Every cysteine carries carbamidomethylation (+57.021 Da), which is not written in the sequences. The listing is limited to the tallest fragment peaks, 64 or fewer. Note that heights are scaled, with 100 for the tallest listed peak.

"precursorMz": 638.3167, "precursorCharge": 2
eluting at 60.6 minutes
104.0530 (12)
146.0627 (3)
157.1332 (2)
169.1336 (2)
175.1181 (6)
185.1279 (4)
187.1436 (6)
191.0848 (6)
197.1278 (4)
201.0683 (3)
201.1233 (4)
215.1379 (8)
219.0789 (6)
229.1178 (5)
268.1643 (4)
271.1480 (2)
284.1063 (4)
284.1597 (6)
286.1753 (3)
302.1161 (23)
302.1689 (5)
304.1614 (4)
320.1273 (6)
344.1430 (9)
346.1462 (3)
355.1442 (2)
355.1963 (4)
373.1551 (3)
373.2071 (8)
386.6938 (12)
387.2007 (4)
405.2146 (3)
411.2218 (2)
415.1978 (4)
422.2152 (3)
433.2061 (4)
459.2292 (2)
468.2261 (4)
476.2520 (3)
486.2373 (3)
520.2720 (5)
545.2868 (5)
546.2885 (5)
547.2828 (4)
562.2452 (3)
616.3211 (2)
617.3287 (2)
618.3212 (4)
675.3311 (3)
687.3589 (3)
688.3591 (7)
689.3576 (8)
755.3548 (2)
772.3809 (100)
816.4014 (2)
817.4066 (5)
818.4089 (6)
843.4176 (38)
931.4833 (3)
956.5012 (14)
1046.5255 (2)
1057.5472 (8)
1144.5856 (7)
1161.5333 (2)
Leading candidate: MSTLAPLEEER
Confidence: very high
Other contenders: none found
Mods: none; Formula: C53H90N14O20S; Calculated monoisotopic mass: 1274.6177 Da; Explained intensity: 74%; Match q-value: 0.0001; Protein match: Uncharacterized protein (AXG93_399s1250, A0A176WL04); Location: 1115-1125
What each peak is: {"M immonium": 104.0530, "internal LA-CO": 157.1332, "y1": 175.1181, "internal LA": 185.1279, "internal TL-CO": 187.1436, "a2": 191.0848, "internal TL-H2O": 197.1278, "b2-H2O": 201.0683, "internal TL": 215.1379, "b2": 219.0789, "internal TLA-H2O": 268.1643, "internal STL-H2O": 284.1597, "internal TLA": 286.1753, "b3-H2O": 302.1161, "internal STL": 302.1689, "y2": 304.1614, "b3": 320.1273, "internal STLA": 373.2071, "y6²⁺": 386.6938, "a4": 405.2146, "internal APLE": 411.2218, "b4-H2O": 415.1978, "y7²⁺": 422.2152, "b4": 433.2061, "b5-H2O": 486.2373, "y9-H2O²⁺": 520.2720, "y4": 562.2452, "y5": 675.3311, "y6-NH3": 755.3548, "y6": 772.3809, "b8": 843.4176, "y8": 956.5012, "y9": 1057.5472, "y10": 1144.5856}
Likely co-fragmented peptide: LDDLEAAPAAMR, charge 2, m/z 636.82; its peaks: b2 229.1178, b3 344.1430, y5 545.2868, y6 616.3211, y7 687.3589, y8 816.4014

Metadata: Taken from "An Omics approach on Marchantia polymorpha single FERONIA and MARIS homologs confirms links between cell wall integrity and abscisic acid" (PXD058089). Sample species: Marchantia polymorpha. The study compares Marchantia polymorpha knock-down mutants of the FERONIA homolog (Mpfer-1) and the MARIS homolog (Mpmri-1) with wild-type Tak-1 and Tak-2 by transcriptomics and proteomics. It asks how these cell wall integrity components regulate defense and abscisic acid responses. Conditions of this sample: run type: fraction series; material: thallus with rhizoids; pooled conditions: Tak-1, Tak-2, Mpfer-1, Mpmri-1; extract: strong cation exchange fractionation; fraction: SCX fraction 5. The proteins had been digested by trypsin. Instrument used: Q Exactive Plus. Fragmentation used: HCD.